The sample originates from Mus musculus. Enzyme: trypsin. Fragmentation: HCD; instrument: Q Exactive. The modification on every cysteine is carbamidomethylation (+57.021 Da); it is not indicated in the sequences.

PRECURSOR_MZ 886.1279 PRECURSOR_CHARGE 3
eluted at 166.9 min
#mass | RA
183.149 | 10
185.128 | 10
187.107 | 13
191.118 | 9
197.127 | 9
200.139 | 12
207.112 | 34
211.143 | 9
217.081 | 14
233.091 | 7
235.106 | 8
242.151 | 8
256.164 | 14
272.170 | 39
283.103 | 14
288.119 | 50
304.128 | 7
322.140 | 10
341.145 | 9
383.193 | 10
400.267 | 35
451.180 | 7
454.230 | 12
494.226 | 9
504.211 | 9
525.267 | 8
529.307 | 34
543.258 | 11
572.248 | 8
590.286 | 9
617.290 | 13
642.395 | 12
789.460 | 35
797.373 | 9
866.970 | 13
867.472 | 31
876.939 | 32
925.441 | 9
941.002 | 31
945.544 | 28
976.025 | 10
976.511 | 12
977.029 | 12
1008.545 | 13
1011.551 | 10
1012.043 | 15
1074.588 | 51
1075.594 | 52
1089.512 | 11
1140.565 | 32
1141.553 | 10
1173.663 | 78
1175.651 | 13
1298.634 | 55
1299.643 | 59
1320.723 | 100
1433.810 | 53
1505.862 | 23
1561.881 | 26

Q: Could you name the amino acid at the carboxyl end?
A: R = arginine.

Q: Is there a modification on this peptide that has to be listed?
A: Yes. Reportable: formylation on K18.

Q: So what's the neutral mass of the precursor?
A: 2655.362 Da, from (m/z − 1.00728) × 3.

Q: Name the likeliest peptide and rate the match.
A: AYSEALAAFGNGALFVEK[Formyl]FIEKPR
Probability correct: 90%
Runners-up: none in contention

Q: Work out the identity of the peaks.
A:
| m/z | ion |
|---|---|
| 185.128 | internal AL |
| 207.112 | a2 |
| 217.081 | internal SE |
| 235.106 | b2 |
| 242.151 | internal GAL |
| 256.164 | internal ALA |
| 272.170 | y2 |
| 288.119 | internal SEA |
| 304.128 | b3-H2O |
| 322.140 | b3 |
| 400.267 | y3 |
| 451.180 | b4 |
| 504.211 | b5-H2O |
| 529.307 | y4 |
| 617.290 | b6-H2O |
| 642.395 | y5 |
| 789.460 | y6 |
| 866.970 | y15++ |
| 945.544 | y7 |
| 976.025 | y17++ |
| 1011.551 | y18++ |
| 1074.588 | y8 |
| 1075.594 | y8 isotope |
| 1173.663 | y9 |
| 1320.723 | y10 |
| 1433.810 | y11 |
| 1561.881 | y13 |

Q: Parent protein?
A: Pyruvate carboxylase, mitochondrial (Pc, Q05920), residues 220 to 243 (not unique: other genes encoding it, 1).

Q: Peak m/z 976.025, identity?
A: The ion y17++ accounts for m/z 976.025: the last 17 residues (AFGNGALFVEKFIEKPR), charge 2+.